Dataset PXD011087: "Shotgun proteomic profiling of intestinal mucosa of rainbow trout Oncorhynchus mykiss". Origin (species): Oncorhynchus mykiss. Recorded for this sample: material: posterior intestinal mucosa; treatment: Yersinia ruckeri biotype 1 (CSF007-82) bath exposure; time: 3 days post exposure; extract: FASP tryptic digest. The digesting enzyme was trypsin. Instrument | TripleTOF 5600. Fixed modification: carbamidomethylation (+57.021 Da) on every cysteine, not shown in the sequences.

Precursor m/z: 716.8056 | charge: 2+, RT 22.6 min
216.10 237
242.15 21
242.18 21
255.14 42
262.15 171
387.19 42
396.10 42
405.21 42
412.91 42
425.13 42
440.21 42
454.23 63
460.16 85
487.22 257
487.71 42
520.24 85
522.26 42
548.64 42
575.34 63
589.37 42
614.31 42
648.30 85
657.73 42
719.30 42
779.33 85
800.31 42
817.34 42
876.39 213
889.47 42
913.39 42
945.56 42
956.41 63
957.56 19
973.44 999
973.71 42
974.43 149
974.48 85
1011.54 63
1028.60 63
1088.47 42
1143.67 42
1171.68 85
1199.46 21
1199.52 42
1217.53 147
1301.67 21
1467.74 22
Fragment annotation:
- 262.15: y(2) +SR
- 520.24: y(4) +EE
- 648.30: y(5) +Q
- 779.33: y(6) +M
- 876.39: y(7) +P
- 973.44: y(8) +P
- 487.22: y(8)(2+)
- 1088.47: y(9) +D
- 1217.53: y(10) +E
- 216.10: b(2) +SQ
- 460.16: b(4) +ED
- 913.39: b(8)
- 956.41: y(8)-17
- 1199.52: y(10)-18
Putative peptide: SQEDPPMQEESR
P(correct): 99%
Modified residues: none
Error: +2.1 ppm
Intensity explained: 62%
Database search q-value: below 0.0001
Measured neutral mass: 1431.597 Da